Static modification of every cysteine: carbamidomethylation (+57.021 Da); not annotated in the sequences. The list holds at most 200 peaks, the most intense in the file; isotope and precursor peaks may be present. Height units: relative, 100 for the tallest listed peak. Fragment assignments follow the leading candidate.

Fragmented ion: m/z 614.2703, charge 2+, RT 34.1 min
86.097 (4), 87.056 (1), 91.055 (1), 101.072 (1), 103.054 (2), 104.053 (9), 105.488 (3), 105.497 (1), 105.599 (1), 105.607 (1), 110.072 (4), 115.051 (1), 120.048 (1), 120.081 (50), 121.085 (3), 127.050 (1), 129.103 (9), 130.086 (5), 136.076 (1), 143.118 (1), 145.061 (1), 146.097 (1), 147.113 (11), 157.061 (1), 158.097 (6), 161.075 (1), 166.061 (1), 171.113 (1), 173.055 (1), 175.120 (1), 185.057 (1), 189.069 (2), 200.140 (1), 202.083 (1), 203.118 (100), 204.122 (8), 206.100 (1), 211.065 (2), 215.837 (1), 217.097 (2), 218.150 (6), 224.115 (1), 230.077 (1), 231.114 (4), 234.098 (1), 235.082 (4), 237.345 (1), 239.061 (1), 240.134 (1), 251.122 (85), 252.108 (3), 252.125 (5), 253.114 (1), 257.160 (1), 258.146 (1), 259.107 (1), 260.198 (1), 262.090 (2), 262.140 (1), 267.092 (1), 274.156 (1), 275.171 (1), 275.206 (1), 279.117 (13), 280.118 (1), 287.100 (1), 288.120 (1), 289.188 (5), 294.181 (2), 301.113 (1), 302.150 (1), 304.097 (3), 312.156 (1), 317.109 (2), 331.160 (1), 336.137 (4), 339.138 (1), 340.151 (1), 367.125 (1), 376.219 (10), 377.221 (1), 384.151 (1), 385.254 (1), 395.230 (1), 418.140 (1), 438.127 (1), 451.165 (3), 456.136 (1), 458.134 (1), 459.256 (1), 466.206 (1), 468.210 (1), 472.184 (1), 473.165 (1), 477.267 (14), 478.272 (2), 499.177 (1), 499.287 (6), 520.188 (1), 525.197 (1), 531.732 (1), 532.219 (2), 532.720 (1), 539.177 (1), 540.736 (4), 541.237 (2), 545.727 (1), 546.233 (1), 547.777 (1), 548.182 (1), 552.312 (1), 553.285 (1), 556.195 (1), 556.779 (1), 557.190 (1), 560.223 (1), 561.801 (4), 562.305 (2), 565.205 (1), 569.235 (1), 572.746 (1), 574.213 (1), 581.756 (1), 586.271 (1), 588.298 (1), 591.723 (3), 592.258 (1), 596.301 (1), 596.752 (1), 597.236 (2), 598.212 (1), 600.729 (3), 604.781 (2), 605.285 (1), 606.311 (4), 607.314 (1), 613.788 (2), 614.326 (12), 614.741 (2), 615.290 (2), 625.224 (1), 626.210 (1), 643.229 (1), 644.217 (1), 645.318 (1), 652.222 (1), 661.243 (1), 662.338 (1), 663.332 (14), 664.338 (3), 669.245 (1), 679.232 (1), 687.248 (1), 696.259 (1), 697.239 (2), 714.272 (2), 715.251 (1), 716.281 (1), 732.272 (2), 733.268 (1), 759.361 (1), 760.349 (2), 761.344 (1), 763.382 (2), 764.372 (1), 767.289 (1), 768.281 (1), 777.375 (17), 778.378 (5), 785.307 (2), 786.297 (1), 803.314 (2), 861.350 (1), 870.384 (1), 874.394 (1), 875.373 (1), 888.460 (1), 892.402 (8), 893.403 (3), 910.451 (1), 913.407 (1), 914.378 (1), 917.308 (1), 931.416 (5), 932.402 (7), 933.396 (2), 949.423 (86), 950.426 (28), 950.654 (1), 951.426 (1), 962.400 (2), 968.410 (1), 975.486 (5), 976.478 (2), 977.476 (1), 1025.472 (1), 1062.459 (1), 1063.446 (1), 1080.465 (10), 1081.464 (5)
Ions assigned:
m/z 87.056: imm. N
m/z 104.053: imm. M
m/z 120.081: imm. F
m/z 121.085: imm. F iso1
m/z 129.103: y1-H2O
m/z 130.086: y1-NH3
m/z 145.061: internal-GD-CO
m/z 147.113: y1
m/z 161.075: internal-MG-CO
m/z 173.055: internal-GD
m/z 189.069: internal-MG
m/z 200.140: y2-H2O
m/z 202.083: internal-DN-CO
m/z 218.150: y2
m/z 230.077: internal-DN
m/z 251.122: a2
m/z 252.125: a2 iso1
m/z 279.117: b2
m/z 280.118: b2 iso1
m/z 287.100: internal-GDN
m/z 288.120: internal-GET
m/z 289.188: y3
m/z 301.113: internal-NGE
m/z 304.097: internal-MGD
m/z 331.160: internal-TSAA
m/z 336.137: b3
m/z 376.219: y4
m/z 377.221: y4 iso1
m/z 418.140: internal-MGDN
m/z 451.165: b4
m/z 459.256: y5-H2O
m/z 466.206: y10-H2O++
m/z 477.267: y5
m/z 478.272: y5 iso1
m/z 531.732: y11-H2O++
m/z 532.219: y11-NH3++
m/z 532.720: y11-NH3++ iso1
m/z 540.736: y11++
m/z 541.237: y11++ iso1
m/z 548.182: b5-NH3
m/z 565.205: b5
m/z 588.298: y6-H2O
m/z 606.311: y6
m/z 607.314: y6 iso1
m/z 645.318: y7-H2O
m/z 663.332: y7
m/z 664.338: y7 iso1
m/z 759.361: y8-H2O
m/z 760.349: y8-NH3
m/z 777.375: y8
m/z 778.378: y8 iso1
m/z 874.394: y9-H2O
m/z 875.373: y9-NH3
m/z 892.402: y9
m/z 893.403: y9 iso1
m/z 931.416: y10-H2O
m/z 932.402: y10-NH3
m/z 949.423: y10
m/z 950.426: y10 iso1
m/z 951.426: y10 iso2
m/z 1062.459: y11-H2O
m/z 1063.446: y11-NH3
m/z 1080.465: y11
m/z 1081.464: y11 iso1
Assignment: FMGDNGETSAAK
Estimated confidence: confident
PTMs: none; Calculated mass: 1226.5238 Da; Intensity explained: 61%; Bond coverage: 11 of 11; Protein match: Outer membrane protein (PBR_0331, D8DXY2); Position in protein: 271-282; Species: Segatella baroniae; Observed mass: 1226.526 Da; Order not shown by the fragments: none

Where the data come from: The sample under study is from Segatella baroniae B14. Sample details: strain: B14; material: cells; medium: M2-B. Cleavage enzyme: trypsin. Precursors were fragmented using HCD; instrument: Q Exactive HF.